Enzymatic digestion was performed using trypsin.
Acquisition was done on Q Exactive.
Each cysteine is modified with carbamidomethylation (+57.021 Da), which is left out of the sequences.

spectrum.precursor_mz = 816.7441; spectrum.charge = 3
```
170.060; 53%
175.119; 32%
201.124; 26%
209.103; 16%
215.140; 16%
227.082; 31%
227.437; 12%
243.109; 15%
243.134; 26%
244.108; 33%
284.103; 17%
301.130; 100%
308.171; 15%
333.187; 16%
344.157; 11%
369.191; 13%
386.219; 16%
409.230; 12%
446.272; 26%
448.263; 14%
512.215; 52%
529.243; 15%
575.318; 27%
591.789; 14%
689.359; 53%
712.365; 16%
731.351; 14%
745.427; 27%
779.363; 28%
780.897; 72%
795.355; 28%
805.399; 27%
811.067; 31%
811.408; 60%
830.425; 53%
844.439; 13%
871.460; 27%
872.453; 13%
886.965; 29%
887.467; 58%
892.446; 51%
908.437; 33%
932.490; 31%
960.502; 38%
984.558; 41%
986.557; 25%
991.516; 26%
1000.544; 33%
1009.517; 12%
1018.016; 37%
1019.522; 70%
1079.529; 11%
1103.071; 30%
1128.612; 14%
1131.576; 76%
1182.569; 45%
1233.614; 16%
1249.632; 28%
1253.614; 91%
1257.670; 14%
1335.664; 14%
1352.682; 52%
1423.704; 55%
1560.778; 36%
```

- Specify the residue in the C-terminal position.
  Arginine, i.e. R.

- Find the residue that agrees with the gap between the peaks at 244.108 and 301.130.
  The spacing comes out at 57.022. That corresponds to glycine (G), residue mass 57.021.

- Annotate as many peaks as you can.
  - y1, 175.12
- y3, 333.19
- y4, 446.27
- y5, 575.32
- y6, 689.36
- y7++, 409.23
- y8, 932.49
- y9, 1019.52
- y10, 1182.57
- y10++, 591.79
- y11, 1253.61
- y12, 1352.68
- y13, 1423.70
- y13++, 712.37
- y14, 1560.78
- y14++, 780.90
- y15++, 830.43
- y16++, 886.97
- y17++, 960.50
- y18++, 1018.02
- y20++, 1103.07
- y21++, 1131.58
- b2, 244.11
- b3, 301.13
- b5, 529.24
- y12-NH3, 1335.66
- y18-NH3++, 1009.52
- prec-NH3+++, 811.07
- int HA, 209.10
- int LT, 215.14
- int EL, 243.13
- int VHA, 308.17
- prec-NH3+++ isotope, 811.41
- y16++ isotope, 887.47

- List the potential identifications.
  WGGLDFLVHAVAYSDKNELTGR (probable)

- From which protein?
  Enoyl-[acyl-carrier-protein] reductase [NADH] (Pden_1651, A1B2K4), residues 83 to 104.

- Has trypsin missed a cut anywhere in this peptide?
  1, located after K16.